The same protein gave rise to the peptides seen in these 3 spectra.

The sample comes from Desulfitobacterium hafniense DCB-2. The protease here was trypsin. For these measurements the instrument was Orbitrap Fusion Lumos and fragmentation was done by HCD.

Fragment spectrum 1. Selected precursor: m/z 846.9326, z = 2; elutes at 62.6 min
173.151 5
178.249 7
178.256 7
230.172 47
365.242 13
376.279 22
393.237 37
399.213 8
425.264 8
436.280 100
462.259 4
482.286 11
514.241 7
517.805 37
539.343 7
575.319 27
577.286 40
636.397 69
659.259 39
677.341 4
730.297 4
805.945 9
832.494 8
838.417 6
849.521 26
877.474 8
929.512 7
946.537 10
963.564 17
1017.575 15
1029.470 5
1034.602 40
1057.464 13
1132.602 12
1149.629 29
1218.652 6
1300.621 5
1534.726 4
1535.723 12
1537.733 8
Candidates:
1. (tmt)-YC(triox)DANGRPYK(tmt) - fairly high, 90%
Fragment annotation:
173.151 5 unknown
178.249 7 unknown
178.256 7 unknown
230.172 47 cleaved tag
365.242 13 a1
376.279 22 y1
393.237 37 b1
399.213 8 ANGR internal
425.264 8 y5^2
436.280 100 unknown
462.259 4 unknown
482.286 11 y6^2
514.241 7 unknown
517.805 37 y7^2
539.343 7 y2
575.319 27 y8^2
577.286 40 unknown
636.397 69 y3
659.259 39 b3
677.341 4 unknown
730.297 4 b4
805.945 9 unknown
832.494 8 y5-NH3
838.417 6 p-NH3^2
849.521 26 y5
877.474 8 unknown
929.512 7 unknown
946.537 10 y6-NH3
963.564 17 y6
1017.575 15 y7-NH3
1029.470 5 a7
1034.602 40 y7
1057.464 13 b7
1132.602 12 y8-NH3
1149.629 29 y8
1218.652 6 unknown
1300.621 5 y9
1534.726 4 unknown
1535.723 12 unknown
1537.733 8 unknown

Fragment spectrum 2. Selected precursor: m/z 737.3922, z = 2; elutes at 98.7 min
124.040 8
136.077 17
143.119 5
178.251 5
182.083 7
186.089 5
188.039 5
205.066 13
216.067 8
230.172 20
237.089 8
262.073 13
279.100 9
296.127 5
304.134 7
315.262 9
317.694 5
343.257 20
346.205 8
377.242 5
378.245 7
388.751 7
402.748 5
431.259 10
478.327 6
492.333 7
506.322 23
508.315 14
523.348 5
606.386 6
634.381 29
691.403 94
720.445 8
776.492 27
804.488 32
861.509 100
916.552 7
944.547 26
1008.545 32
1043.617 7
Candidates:
1. (tmt)-LYQGIGM(ox)VANY - high, 99%
Fragment annotation:
124.040 8 unknown
136.077 17 Y immonium
143.119 5 unknown
178.251 5 unknown
182.083 7 y1
186.089 5 QG internal
188.039 5 unknown
205.066 13 GM(ox) internal
216.067 8 unknown
230.172 20 cleaved tag
237.089 8 unknown
262.073 13 unknown
279.100 9 y2-NH3
296.127 5 y2
304.134 7 GM(ox)V internal
315.262 9 a1
317.694 5 unknown
343.257 20 b1
346.205 8 unknown
377.242 5 unknown
378.245 7 unknown
388.751 7 unknown
402.748 5 unknown
431.259 10 unknown
478.327 6 a2
492.333 7 unknown
506.322 23 b2
508.315 14 unknown
523.348 5 unknown
606.386 6 a3
634.381 29 b3
691.403 94 b4
720.445 8 unknown
776.492 27 a5
804.488 32 b5
861.509 100 b6
916.552 7 unknown
944.547 26 b7-CH4SO
1008.545 32 b7
1043.617 7 b8-CH4SO

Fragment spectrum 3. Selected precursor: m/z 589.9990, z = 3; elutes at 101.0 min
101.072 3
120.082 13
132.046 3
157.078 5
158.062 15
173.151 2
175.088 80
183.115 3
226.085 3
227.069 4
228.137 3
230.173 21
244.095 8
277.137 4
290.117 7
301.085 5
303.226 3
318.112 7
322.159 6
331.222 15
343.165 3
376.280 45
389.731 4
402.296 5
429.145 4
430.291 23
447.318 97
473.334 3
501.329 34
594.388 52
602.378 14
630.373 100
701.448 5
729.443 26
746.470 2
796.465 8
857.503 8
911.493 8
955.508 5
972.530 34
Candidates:
1. (tmt)-TVAEVQDW(ox)FAK(tmt) - fairly high, 90%
Fragment annotation:
101.072 3 Q immonium
120.082 13 F immonium
132.046 3 unknown
157.078 5 unknown
158.062 15 unknown
173.151 2 unknown
175.088 80 unknown
183.115 3 unknown
226.085 3 unknown
227.069 4 unknown
228.137 3 VQ internal
230.173 21 cleaved tag
244.095 8 QD internal
277.137 4 unknown
290.117 7 DW(ox)-CO internal
301.085 5 unknown
303.226 3 a1
318.112 7 DW(ox) internal
322.159 6 unknown
331.222 15 b1
343.165 3 VQD internal
376.280 45 y1
389.731 4 unknown
402.296 5 a2
429.145 4 unknown
430.291 23 b2
447.318 97 y2
473.334 3 a3
501.329 34 b3
594.388 52 y3
602.378 14 a4
630.373 100 b4
701.448 5 a5
729.443 26 b5
746.470 2 unknown
796.465 8 y4
857.503 8 b6
911.493 8 y5
955.508 5 b7-NH3
972.530 34 b7

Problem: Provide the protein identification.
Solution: Peptidoglycan-binding LysM (Dhaf_2242, B8FSR2).

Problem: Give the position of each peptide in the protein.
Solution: LYQGIGMVANY (141-151), TVAEVQDWFAK (255-265), YCDANGRPYK (266-275).

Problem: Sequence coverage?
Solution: Sequence coverage is 10% (32 of 334 residues).